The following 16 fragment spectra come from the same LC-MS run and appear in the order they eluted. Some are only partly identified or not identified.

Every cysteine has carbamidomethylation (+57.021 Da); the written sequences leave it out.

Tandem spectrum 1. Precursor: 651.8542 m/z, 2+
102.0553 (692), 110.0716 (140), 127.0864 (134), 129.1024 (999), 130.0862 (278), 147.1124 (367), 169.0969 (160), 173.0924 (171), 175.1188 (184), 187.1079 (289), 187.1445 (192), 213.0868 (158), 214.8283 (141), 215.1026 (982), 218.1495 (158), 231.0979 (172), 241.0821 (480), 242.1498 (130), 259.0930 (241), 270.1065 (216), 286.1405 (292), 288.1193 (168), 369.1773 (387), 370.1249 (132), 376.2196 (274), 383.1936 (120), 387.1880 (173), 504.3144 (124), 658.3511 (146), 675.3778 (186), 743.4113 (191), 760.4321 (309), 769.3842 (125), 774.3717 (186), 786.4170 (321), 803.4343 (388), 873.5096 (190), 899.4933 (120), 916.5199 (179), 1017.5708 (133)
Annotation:
| m/z | ion |
|---|---|
| 147.1124 | y_1 |
| 218.1495 | y_2 |
| 376.2196 | y_4 |
| 675.3778 | y_6 |
| 803.4343 | y_7 |
| 916.5199 | y_8 |
| 1017.5708 | y_9 |
| 215.1026 | b_2 |
| 286.1405 | b_3 |
| 387.1880 | b_4 |
| 129.1024 | y_1-H2O |
| 130.0862 | y_1-NH3 |
| 658.3511 | y_6-NH3 |
| 786.4170 | y_7-NH3 |
| 899.4933 | y_8-NH3 |
| 369.1773 | b_4-H2O |
| 187.1079 | a_2 |
| 173.0924 | int. AT |
| 242.1498 | int. IQ |
| 270.1065 | int. DAT-H2O |
| 288.1193 | int. DAT |
Putative IDs:
1) VDATIQQK(+43.01)SAAK, moderate, 65%
Neutral mass: 1301.694 Da

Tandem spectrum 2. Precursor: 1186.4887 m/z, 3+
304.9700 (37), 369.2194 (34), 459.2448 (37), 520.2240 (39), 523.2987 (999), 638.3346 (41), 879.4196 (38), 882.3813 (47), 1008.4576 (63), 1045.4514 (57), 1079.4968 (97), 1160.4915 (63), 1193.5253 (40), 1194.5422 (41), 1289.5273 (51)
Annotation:
| m/z | ion |
|---|---|
| 369.2194 | y_3 |
| 523.2987 | y_5 |
| 638.3346 | y_6 |
| 882.3813 | y_8 |
| 1045.4514 | y_9 |
| 1160.4915 | y_10 |
| 1289.5273 | y_11 |
| 459.2448 | b_4 |
| 879.4196 | b_7 |
| 1008.4576 | b_8 |
| 1079.4968 | b_9 |
| 1193.5253 | b_10 |
Putative IDs:
1) LHAHYQEEANTDNNQQDEEEDYEDDPGPPR selected as M+2, moderate, 80%
Neutral mass: 3556.444 Da (M+2 peak)

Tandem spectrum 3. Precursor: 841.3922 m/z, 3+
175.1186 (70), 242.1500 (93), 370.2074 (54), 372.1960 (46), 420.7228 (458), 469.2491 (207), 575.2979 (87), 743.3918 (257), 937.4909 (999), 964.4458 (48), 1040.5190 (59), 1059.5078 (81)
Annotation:
| m/z | ion |
|---|---|
| 175.1186 | y_1 |
| 575.2979 | y_5 |
| 743.3918 | y_7 |
| 372.1960 | y_7++ |
| 420.7228 | y_8++ |
| 937.4909 | y_9 |
| 469.2491 | y_9++ |
| 242.1500 | b_2 |
| 370.2074 | b_3 |
Putative IDs:
1) LQQMAGHSDDAGASSQPPPAPMATR selected as M+1, high, 90%
Chemical formula: C103H165N33O37S2 | Neutral mass: 2521.155 Da (M+1 peak) | Stretches of unproven order: L1-Q2, M4-Q16, P19-A20, P21-T24

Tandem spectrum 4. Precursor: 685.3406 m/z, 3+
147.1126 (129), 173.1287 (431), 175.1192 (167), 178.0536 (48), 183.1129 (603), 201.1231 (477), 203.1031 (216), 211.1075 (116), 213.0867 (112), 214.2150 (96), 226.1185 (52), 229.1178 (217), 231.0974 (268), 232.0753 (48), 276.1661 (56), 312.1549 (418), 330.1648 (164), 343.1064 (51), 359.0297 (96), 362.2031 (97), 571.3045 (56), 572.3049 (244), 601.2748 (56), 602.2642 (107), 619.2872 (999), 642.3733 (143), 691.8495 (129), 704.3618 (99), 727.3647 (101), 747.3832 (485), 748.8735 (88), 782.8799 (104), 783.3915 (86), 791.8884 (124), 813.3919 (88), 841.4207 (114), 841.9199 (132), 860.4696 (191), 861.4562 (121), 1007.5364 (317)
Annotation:
| m/z | ion |
|---|---|
| 147.1126 | y_1 |
| 362.2031 | y_3 |
| 619.2872 | y_5 |
| 747.3832 | y_6 |
| 860.4696 | y_7 |
| 1007.5364 | y_8 |
| 748.8735 | y_12++ |
| 813.3919 | y_13++ |
| 201.1231 | b_2 |
| 330.1648 | b_3 |
| 601.2748 | y_5-H2O |
| 602.2642 | y_5-NH3 |
| 183.1129 | b_2-H2O |
| 312.1549 | b_3-H2O |
| 173.1287 | a_2 |
| 203.1031 | int. TE-CO |
| 211.1075 | int. EV-H2O |
| 213.0867 | int. TE-H2O |
| 229.1178 | int. EV |
| 231.0974 | int. TE |
| 232.0753 | int. AC |
Putative IDs:
1) VTEVEACSK(+43.01)FIKPCNTK, moderate, 65%
Neutral mass: 2053.000 Da

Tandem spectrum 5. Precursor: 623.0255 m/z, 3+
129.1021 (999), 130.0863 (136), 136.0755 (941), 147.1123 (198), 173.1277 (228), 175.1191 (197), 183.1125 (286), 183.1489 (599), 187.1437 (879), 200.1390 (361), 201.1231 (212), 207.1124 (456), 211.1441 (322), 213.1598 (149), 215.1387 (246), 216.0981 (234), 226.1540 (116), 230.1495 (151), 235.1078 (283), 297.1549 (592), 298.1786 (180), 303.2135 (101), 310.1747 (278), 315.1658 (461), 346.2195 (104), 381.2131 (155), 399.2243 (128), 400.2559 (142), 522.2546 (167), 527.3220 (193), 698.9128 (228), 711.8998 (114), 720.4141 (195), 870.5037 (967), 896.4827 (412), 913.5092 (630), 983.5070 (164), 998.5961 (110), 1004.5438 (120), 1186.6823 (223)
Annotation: nothing assigned
Putative IDs: unidentified
Neutral mass: 1866.055 Da

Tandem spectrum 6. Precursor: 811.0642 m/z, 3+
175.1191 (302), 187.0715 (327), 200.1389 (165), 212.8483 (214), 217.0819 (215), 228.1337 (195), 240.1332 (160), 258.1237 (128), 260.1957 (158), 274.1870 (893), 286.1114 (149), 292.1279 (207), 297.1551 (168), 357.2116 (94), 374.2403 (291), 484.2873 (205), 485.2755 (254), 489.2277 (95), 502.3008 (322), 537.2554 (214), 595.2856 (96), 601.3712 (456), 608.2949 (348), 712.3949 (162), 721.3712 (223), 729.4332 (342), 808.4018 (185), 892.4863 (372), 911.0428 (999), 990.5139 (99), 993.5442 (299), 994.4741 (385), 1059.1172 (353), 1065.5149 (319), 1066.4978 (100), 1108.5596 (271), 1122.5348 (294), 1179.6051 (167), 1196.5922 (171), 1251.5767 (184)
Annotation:
| m/z | ion |
|---|---|
| 260.1957 | y_2 |
| 374.2403 | y_3 |
| 502.3008 | y_4 |
| 601.3712 | y_5 |
| 729.4332 | y_6 |
| 892.4863 | y_7 |
| 993.5442 | y_8 |
| 1108.5596 | y_9 |
| 1179.6051 | y_10 |
| 258.1237 | b_2 |
| 537.2554 | b_5 |
| 608.2949 | b_6 |
| 721.3712 | b_7 |
| 994.4741 | b_10 |
| 1065.5149 | b_11 |
| 1122.5348 | b_12 |
| 1251.5767 | b_13 |
| 357.2116 | y_3-NH3 |
| 484.2873 | y_4-H2O |
| 485.2755 | y_4-NH3 |
| 712.3949 | y_6-NH3 |
| 187.0715 | int. DA |
| 200.1389 | int. QV-CO |
| 217.0819 | int. DT |
| 228.1337 | int. QV |
| 292.1279 | int. YQ |
Putative IDs:
1) WAAAHALTGDAGEADTYQVQNLK selected as M+1, very high, 99%
Chemical formula: C106H160N30O36 | Neutral mass: 2430.171 Da (M+1 peak) | Stretches of unproven order: W1-A2, A3-H5, T8-D10, L22-K23

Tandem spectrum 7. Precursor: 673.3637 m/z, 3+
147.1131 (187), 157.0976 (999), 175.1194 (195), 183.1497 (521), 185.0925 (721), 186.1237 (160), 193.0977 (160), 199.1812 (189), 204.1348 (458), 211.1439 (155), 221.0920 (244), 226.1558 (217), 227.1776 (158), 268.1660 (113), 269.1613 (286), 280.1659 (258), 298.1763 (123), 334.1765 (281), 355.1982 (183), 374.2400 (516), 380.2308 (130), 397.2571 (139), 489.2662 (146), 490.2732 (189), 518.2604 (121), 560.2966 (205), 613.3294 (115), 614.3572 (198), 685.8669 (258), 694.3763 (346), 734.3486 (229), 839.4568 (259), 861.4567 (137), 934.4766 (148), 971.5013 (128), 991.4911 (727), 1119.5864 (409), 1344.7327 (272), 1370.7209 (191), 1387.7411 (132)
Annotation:
| m/z | ion |
|---|---|
| 147.1131 | y_1 |
| 204.1348 | y_2 |
| 374.2400 | y_4 |
| 489.2662 | y_5 |
| 734.3486 | y_7 |
| 934.4766 | y_9 |
| 991.4911 | y_10 |
| 1119.5864 | y_11 |
| 560.2966 | y_11++ |
| 1387.7411 | y_13 |
| 694.3763 | y_13++ |
| 185.0925 | b_2 |
| 298.1763 | b_3 |
| 355.1982 | b_4 |
| 518.2604 | b_5 |
| 186.1237 | y_2-H2O |
| 1370.7209 | y_13-NH3 |
| 685.8669 | y_13-NH3++ |
| 280.1659 | b_3-H2O |
| 157.0976 | a_2 |
| 183.1497 | int. PI-CO |
| 193.0977 | int. GY-CO |
| 211.1439 | int. PI |
| 221.0920 | int. GY |
| 268.1660 | int. PIG |
| 269.1613 | int. PK(+43.01) |
| 334.1765 | int. IGY |
| 397.2571 | int. PK(+43.01)K |
Putative IDs:
1) SPIGYLPK(+43.01)KGSINMDGLGK, high, 85%
Chemical formula: C89H148N24O27S | Precursor error: +1.3 ppm | Neutral mass: 2017.069 Da | Stretches of unproven order: S1-P2, P7-K8, S11-I12, N13-M14, G16-L17

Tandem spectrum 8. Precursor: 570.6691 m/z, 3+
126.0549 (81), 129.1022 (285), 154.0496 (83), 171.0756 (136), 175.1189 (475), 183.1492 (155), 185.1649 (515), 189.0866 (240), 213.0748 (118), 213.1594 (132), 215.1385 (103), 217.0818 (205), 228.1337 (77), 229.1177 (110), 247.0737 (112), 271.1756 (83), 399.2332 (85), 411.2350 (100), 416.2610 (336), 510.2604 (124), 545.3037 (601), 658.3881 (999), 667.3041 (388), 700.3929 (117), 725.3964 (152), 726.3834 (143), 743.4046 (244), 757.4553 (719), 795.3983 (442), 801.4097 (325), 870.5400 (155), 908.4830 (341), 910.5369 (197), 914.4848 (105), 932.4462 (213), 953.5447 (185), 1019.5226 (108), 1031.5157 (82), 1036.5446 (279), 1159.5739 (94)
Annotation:
| m/z | ion |
|---|---|
| 175.1189 | y_1 |
| 416.2610 | y_3 |
| 545.3037 | y_4 |
| 658.3881 | y_5 |
| 757.4553 | y_6 |
| 870.5400 | y_7 |
| 271.1756 | b_5++ |
| 743.4046 | b_7 |
| 953.5447 | b_9 |
| 399.2332 | y_3-NH3 |
| 411.2350 | b_4-NH3 |
| 725.3964 | b_7-H2O |
| 726.3834 | b_7-NH3 |
| 185.1649 | int. LV-CO |
| 213.1594 | int. LV |
| 229.1177 | int. ID |
Putative IDs:
1) KAGK(+43.01)IDSPLVLEQLR, high, 85%
Chemical formula: C75H132N22O23 | Precursor error: +1.1 ppm | Neutral mass: 1708.985 Da | Stretches of unproven order: K1-I5, D6-S7, Q13-L14

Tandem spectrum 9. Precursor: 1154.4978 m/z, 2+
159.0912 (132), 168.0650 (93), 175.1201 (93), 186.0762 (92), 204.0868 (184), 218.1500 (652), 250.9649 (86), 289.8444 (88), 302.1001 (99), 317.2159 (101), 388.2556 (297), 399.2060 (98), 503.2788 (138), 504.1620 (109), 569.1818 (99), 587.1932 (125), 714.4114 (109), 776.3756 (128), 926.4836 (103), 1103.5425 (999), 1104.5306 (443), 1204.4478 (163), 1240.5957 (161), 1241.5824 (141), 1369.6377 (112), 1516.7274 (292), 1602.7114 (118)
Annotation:
| m/z | ion |
|---|---|
| 218.1500 | y_2 |
| 317.2159 | y_3 |
| 388.2556 | y_4 |
| 503.2788 | y_5 |
| 776.3756 | y_8 |
| 1103.5425 | y_11 |
| 1240.5957 | y_12 |
| 1369.6377 | y_13 |
| 1516.7274 | y_14 |
| 504.1620 | b_5 |
| 1204.4478 | b_10 |
| 587.1932 | b_6-H2O |
| 302.1001 | int. DGE |
| 399.2060 | int. PMVA |
| 159.0912 | imm W |
Putative IDs:
1) SDDGETWFEHPMVASDDAVAK selected as M+1, very high, 99%
Chemical formula: C99H143N25O37S | Neutral mass: 2306.981 Da (M+1 peak) | Stretches of unproven order: S1-E5, T6-W7, P11-V13, A14-D16, A20-K21

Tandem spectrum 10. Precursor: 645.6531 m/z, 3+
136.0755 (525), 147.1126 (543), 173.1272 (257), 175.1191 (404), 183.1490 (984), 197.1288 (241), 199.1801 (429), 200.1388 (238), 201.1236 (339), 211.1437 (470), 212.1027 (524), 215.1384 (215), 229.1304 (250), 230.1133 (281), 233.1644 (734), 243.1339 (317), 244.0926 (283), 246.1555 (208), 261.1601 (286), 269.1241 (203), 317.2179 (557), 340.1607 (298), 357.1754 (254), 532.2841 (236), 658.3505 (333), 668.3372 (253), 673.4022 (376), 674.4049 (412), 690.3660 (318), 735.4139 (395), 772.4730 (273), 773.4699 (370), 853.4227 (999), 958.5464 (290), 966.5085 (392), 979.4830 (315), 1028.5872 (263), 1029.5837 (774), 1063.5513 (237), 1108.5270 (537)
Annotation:
| m/z | ion |
|---|---|
| 147.1126 | y_1 |
| 317.2179 | y_3 |
| 735.4139 | y_6 |
| 979.4830 | y_8 |
| 1108.5270 | y_9 |
| 853.4227 | y_14++ |
| 230.1133 | b_3 |
| 212.1027 | b_3-H2O |
| 340.1607 | b_4-H2O |
| 357.1754 | int. IEN |
Putative IDs:
1) AGTQIENIEEDFRN(+0.98)GLK, high, 90%
Chemical formula: C82H131N23O31 | Precursor error: -0.3 ppm | Neutral mass: 1933.937 Da | Stretches of unproven order: A1-T3, Q4-I8, E10-D11, F12-N14, G15-L16

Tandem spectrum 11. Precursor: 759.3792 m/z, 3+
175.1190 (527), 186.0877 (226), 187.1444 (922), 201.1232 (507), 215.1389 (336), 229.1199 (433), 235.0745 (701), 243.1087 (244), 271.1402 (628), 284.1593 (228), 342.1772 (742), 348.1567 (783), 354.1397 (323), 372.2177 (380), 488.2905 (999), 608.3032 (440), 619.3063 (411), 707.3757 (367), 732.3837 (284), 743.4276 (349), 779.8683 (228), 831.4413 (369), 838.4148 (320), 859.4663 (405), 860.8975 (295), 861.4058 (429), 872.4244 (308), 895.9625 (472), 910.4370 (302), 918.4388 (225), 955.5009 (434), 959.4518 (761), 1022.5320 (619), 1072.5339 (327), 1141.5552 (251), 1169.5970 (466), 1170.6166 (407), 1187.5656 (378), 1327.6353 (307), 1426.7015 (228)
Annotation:
| m/z | ion |
|---|---|
| 175.1190 | y_1 |
| 955.5009 | y_8 |
| 1141.5552 | y_10 |
| 1327.6353 | y_12 |
| 1426.7015 | y_13 |
| 860.8975 | y_15++ |
| 910.4370 | y_16++ |
| 271.1402 | b_3 |
| 342.1772 | b_4 |
| 1187.5656 | b_12-NH3 |
| 861.4058 | y_15++ isotope |
Putative IDs:
1) GVNAIVYMVDAADHDKIEASR selected as M+2, high, 90%
Chemical formula: C97H156N28O33S | Neutral mass: 2275.116 Da (M+2 peak) | Stretches of unproven order: G1-N3, Y7-M8, D10-A11, A12-D13, H14-S20

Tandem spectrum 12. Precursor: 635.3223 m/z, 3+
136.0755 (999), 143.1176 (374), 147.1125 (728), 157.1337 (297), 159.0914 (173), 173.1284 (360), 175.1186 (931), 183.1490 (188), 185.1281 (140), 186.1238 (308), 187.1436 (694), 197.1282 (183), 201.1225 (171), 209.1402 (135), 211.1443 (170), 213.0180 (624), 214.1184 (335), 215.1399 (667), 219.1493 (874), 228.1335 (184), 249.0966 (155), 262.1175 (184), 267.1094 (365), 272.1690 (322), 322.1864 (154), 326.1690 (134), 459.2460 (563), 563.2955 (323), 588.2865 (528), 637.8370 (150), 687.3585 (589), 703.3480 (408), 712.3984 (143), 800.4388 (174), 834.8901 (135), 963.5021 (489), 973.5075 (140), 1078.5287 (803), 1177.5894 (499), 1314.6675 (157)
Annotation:
| m/z | ion |
|---|---|
| 175.1186 | y_1 |
| 322.1864 | y_2 |
| 459.2460 | y_3 |
| 588.2865 | y_4 |
| 687.3585 | y_5 |
| 800.4388 | y_6 |
| 963.5021 | y_7 |
| 1078.5287 | y_8 |
| 1177.5894 | y_9 |
| 219.1493 | a_2 |
| 186.1238 | int. NV-CO |
| 214.1184 | int. NV |
| 249.0966 | int. EH-H2O |
| 262.1175 | int. FN |
| 267.1094 | int. EH |
| 136.0755 | imm Y |
Putative IDs:
1) VFNVEHVDYLVEHFR selected as M+1, very high, 98%
Chemical formula: C89H127N23O24 | Neutral mass: 1902.945 Da (M+1 peak) | Stretches of unproven order: V1-H6

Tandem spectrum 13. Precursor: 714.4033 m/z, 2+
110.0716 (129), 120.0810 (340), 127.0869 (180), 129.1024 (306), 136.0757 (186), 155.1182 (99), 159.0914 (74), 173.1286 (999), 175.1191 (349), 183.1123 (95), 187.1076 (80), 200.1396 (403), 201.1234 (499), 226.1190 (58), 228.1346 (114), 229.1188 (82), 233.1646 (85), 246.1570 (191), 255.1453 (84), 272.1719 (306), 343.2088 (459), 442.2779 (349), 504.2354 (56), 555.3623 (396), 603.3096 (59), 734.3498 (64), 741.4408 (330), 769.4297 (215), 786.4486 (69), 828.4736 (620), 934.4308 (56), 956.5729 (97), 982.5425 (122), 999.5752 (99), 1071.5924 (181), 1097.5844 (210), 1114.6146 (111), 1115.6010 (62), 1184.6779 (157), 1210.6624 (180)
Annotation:
| m/z | ion |
|---|---|
| 175.1191 | y_1 |
| 272.1719 | y_2 |
| 343.2088 | y_3 |
| 442.2779 | y_4 |
| 555.3623 | y_5 |
| 741.4408 | y_6 |
| 828.4736 | y_7 |
| 999.5752 | y_8 |
| 201.1234 | b_2 |
| 255.1453 | y_2-NH3 |
| 982.5425 | y_8-NH3 |
| 1097.5844 | y_9-NH3 |
| 1210.6624 | y_10-NH3 |
| 183.1123 | b_2-H2O |
| 173.1286 | a_2 |
| 229.1188 | int. LD |
| 159.0914 | imm W |
Putative IDs:
1) SILDK(+43.01)SWIVAPR, high, 85%
Chemical formula: C65H106N18O18 | Precursor error: -0.8 ppm | Neutral mass: 1426.792 Da | Stretches of unproven order: S1-I2, L3-D4

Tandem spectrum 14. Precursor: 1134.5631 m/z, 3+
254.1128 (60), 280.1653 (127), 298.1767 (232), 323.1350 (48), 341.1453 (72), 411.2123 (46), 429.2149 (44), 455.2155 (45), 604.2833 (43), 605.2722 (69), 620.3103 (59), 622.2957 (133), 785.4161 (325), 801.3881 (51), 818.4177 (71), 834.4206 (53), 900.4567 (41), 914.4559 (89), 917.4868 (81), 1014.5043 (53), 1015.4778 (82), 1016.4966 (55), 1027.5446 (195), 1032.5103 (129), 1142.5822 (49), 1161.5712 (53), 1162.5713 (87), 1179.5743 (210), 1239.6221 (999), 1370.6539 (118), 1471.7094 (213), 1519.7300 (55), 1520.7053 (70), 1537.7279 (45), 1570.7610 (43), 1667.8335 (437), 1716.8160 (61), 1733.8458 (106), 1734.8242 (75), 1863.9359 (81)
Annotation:
| m/z | ion |
|---|---|
| 280.1653 | y_5++ |
| 785.4161 | y_7 |
| 914.4559 | y_8 |
| 1027.5446 | y_9 |
| 1142.5822 | y_10 |
| 1239.6221 | y_11 |
| 620.3103 | y_11++ |
| 1370.6539 | y_12 |
| 1471.7094 | y_13 |
| 1570.7610 | y_14 |
| 1667.8335 | y_15 |
| 834.4206 | y_15++ |
| 1863.9359 | y_17 |
| 622.2957 | b_5 |
| 818.4177 | b_7 |
| 917.4868 | b_8 |
| 1032.5103 | b_9 |
| 1179.5743 | b_10 |
| 1537.7279 | b_14 |
| 1733.8458 | b_16 |
| 604.2833 | b_5-H2O |
| 605.2722 | b_5-NH3 |
| 801.3881 | b_7-NH3 |
| 900.4567 | b_8-NH3 |
| 1014.5043 | b_9-H2O |
| 1015.4778 | b_9-NH3 |
| 1161.5712 | b_10-H2O |
| 1519.7300 | b_14-H2O |
| 1520.7053 | b_14-NH3 |
| 1716.8160 | b_16-NH3 |
| 298.1767 | int. PVT |
| 341.1453 | int. DQP |
| 429.2149 | int. PVTM |
| 455.2155 | int. PDLE |
| 1162.5713 | b_10-H2O isotope |
Putative IDs:
1) QLHDQPVVDFPSSSPVPVTMPDLEPEEIAAR selected as M+1, very high, 99%
Chemical formula: C150H234N38O50S | Neutral mass: 3400.667 Da (M+1 peak) | Stretches of unproven order: Q1-Q5, P6-V7, P11-S14, P15-V16, P25-E26, E27-R31

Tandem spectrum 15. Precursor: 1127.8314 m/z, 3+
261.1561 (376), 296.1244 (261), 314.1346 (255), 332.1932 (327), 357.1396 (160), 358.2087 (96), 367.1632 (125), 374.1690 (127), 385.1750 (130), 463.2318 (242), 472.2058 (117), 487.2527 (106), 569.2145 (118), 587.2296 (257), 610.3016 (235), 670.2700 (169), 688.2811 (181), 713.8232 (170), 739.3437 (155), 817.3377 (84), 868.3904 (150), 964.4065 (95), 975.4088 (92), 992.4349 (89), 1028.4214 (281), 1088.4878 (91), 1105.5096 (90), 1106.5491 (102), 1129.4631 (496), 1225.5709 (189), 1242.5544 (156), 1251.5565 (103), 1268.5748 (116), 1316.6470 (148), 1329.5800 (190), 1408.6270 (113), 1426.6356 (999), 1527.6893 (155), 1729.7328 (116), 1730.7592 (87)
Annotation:
| m/z | ion |
|---|---|
| 261.1561 | y_3 |
| 332.1932 | y_4 |
| 463.2318 | y_5 |
| 610.3016 | y_6 |
| 739.3437 | y_7 |
| 868.3904 | y_8 |
| 1028.4214 | y_9 |
| 1129.4631 | y_10 |
| 1242.5544 | y_11 |
| 1329.5800 | y_12 |
| 1426.6356 | y_13 |
| 713.8232 | y_13++ |
| 1527.6893 | y_14 |
| 1729.7328 | y_16 |
| 374.1690 | b_3 |
| 487.2527 | b_4 |
| 992.4349 | b_8 |
| 1105.5096 | b_9 |
| 1268.5748 | b_10 |
| 1408.6270 | y_13-H2O |
| 357.1396 | b_3-NH3 |
| 975.4088 | b_8-NH3 |
| 1088.4878 | b_9-NH3 |
| 1251.5565 | b_10-NH3 |
| 296.1244 | int. PDT-H2O |
| 314.1346 | int. PDT |
| 385.1750 | int. PDTA |
| 472.2058 | int. QDDL |
| 587.2296 | int. PDTASD |
Putative IDs:
1) K(+43.01)SDLFQDDLYPDTASDTPSLTCEEFMAGGK, low, 60%
2) (+43.01)-KSDLFQDDLYPDTASDTPSLTCEEFMAGGK, very low, 30%
Neutral mass: 3380.472 Da

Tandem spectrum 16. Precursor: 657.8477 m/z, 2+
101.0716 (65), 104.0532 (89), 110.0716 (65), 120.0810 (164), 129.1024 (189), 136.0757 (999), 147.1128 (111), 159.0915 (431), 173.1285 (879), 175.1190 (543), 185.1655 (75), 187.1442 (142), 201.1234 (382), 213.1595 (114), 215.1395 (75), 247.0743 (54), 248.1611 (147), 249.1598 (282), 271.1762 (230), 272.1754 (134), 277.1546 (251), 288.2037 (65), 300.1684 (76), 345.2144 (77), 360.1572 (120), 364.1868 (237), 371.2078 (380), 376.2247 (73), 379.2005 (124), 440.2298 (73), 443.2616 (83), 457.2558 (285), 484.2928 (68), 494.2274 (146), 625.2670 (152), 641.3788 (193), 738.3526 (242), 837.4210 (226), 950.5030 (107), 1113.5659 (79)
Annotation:
| m/z | ion |
|---|---|
| 147.1128 | y_1 |
| 248.1611 | y_2 |
| 379.2005 | y_3 |
| 494.2274 | y_4 |
| 625.2670 | y_5 |
| 738.3526 | y_6 |
| 837.4210 | y_7 |
| 950.5030 | y_8 |
| 1113.5659 | y_9 |
| 201.1234 | b_2 |
| 364.1868 | b_3 |
| 129.1024 | y_1-H2O |
| 173.1285 | a_2 |
| 185.1655 | int. LV-CO |
| 213.1595 | int. LV |
| 247.0743 | int. MD |
| 249.1598 | int. IY-CO |
| 277.1546 | int. IY |
| 360.1572 | int. LMD |
| 376.2247 | int. YLV |
| 104.0532 | imm M |
| 136.0757 | imm Y |
Putative IDs:
1) SIYLVLMDMTK selected as M+1, moderate, 65%
2) SIYLVIMDMTK selected as M+1, very low, 30%
Neutral mass: 1313.681 Da (M+1 peak)

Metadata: Species sampled: Dreissena polymorpha. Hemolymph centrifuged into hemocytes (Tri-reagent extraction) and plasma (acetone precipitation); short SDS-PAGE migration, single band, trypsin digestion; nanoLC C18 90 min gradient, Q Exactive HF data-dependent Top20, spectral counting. The proteins had been digested by trypsin. Spectra from Q Exactive HF.